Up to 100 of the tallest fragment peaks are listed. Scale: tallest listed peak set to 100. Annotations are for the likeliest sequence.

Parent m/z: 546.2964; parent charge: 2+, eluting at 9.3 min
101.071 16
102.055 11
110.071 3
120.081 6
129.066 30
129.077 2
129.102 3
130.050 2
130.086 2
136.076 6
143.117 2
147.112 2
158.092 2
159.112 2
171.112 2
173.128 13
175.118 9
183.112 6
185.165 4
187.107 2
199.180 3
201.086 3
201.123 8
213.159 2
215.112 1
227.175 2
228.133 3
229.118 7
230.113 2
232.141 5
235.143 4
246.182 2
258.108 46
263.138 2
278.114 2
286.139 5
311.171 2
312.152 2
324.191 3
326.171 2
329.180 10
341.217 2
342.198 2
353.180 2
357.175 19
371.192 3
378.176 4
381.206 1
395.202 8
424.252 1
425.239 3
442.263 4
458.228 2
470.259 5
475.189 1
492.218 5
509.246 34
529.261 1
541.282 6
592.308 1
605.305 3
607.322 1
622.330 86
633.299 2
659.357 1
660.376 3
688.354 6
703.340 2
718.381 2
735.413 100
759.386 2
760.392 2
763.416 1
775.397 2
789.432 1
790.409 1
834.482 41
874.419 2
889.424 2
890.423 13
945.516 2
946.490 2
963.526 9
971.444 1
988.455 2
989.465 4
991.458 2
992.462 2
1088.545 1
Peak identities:
| m/z | ion |
|---|---|
| 175.118 | y1 +R |
| 232.141 | y2 +G |
| 395.202 | y3 +Y |
| 509.246 | y4 +N |
| 622.330 | y5 +L |
| 735.413 | y6 +I |
| 834.482 | y7 +V |
| 963.526 | y8 +E |
| 129.066 | b2 +GA |
| 258.108 | b3 +E |
| 357.175 | b4 +V |
| 470.259 | b5 +I |
| 158.092 | y1-NH3 |
| 215.112 | y2-NH3 |
| 378.176 | y3-NH3 |
| 492.218 | y4-NH3 |
| 605.305 | y5-NH3 |
| 718.381 | y6-NH3 |
| 945.516 | y8-H2O |
| 946.490 | y8-NH3 |
| 101.071 | a2 |
| 230.113 | a3 |
| 329.180 | a4 |
| 442.263 | a5 |
| 185.165 | int. VI-CO |
| 199.180 | int. IL-CO |
| 201.086 | int. AE |
| 201.123 | int. EV-CO |
| 213.159 | int. VI |
| 227.175 | int. IL |
| 228.133 | int. LN |
| 229.118 | int. EV |
| 278.114 | int. NY |
| 341.217 | int. ILN |
| 102.055 | imm E |
| 136.076 | imm Y |
Proposed sequence: GAEVILNYGR
P(correct): 99%
Alternative assignments: none found
Mods: none
Elemental formula: C48H78N14O15
Monoisotopic mass: 1090.5771 Da
Mass error: +1.0 ppm
Bonds covered: 8 of 9
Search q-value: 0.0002

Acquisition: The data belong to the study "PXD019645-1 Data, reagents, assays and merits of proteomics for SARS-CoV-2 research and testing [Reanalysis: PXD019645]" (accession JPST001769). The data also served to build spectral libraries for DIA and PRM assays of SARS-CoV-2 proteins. Peptides were generated by digestion with trypsin. Acquisition instrument: Orbitrap Fusion Lumos.